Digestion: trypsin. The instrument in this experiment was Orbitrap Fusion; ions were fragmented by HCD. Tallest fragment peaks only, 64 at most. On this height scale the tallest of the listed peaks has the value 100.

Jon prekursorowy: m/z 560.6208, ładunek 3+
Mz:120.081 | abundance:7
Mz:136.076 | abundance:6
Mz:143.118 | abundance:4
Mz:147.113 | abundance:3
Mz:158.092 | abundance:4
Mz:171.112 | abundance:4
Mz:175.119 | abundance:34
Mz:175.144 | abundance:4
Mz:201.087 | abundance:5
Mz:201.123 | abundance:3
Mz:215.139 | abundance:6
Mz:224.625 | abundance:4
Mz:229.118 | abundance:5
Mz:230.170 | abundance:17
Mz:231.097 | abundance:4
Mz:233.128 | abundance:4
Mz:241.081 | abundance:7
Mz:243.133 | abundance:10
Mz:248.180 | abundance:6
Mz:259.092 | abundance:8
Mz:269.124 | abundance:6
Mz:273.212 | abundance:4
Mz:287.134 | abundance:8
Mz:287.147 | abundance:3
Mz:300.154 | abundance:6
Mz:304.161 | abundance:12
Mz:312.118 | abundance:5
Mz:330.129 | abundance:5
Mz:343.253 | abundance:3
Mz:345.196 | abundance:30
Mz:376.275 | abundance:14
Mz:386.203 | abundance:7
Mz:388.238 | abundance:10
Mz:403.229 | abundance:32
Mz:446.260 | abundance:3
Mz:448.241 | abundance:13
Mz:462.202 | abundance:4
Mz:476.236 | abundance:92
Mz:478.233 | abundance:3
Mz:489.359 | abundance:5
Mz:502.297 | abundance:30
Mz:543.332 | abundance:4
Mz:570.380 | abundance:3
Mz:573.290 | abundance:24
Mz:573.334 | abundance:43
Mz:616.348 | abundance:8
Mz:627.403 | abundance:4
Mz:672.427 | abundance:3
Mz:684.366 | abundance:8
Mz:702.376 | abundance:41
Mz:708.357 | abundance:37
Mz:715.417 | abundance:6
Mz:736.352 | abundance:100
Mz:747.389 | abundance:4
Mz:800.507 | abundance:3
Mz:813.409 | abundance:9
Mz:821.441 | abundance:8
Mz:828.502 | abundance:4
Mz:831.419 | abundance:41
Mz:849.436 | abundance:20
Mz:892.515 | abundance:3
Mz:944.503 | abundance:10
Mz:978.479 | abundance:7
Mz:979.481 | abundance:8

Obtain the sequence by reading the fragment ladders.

The precursor, m/z 560.6208 with charge state 3+, has neutral mass 1678.841 Da.

y ladder, starting at 19.018 for water plus a proton, read from the C-terminus:
y1 175.119: +156.101 = R
y2 304.161: +129.042 = E
y3 403.229: +99.068 = V
y4 502.297: +99.068 = V
y5 573.334: +71.037 = A
y6 702.376: +129.042 = E
y7 831.419: +129.043 = E
y8 944.503: +113.084 = L/I
From the final y ion to the whole peptide (MH+): 735.34 = a gap (residues unknown)

b fragments, read from the N-terminus, starting with one proton (1.007):
b1 345.196: +344.189 = D with the terminal +229.16
b2 476.236: +131.040 = M
b3 573.290: +97.054 = P
b4 736.352: +163.062 = Y
b5 849.436: +113.084 = L/I
b6 978.479: +129.043 = E

The peptide assignment is [TMT6plex]-DMPYLEEAVVER, for which the calculated mass is 1678.844 Da. The steps do not tell L from I, so the letters chosen there are not shown by the ladders.

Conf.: very high
Peaks accounted for: 136.076 [imm(Y)], 143.118 [internal AV-CO], 158.092 [y1-NH3], 171.112 [internal AV], 175.119 [y1], 201.087 [internal EA], 201.123 [internal VE-CO], 215.139 [internal LE-CO], 229.118 [internal VE], 230.170 [whole tag], 231.097 [internal EE-CO], 241.081 [internal EE-H2O], 243.133 [internal LE], 259.092 [internal EE], 287.134 [y2-NH3], 300.154 [internal EAV], 304.161 [y2], 312.118 [internal EEA-H2O], 330.129 [internal EEA], 345.196 [b1], 386.203 [y3-NH3], 403.229 [y3], 448.241 [a2], 476.236 [b2], 502.297 [y4], 573.290 [b3], 573.334 [y5], 684.366 [y6-H2O], 702.376 [y6], 708.357 [a4], 736.352 [b4], 813.409 [y7-H2O], 821.441 [a5], 831.419 [y7], 849.436 [b5], 944.503 [y8], 978.479 [b6], 979.481 [b6 isotope]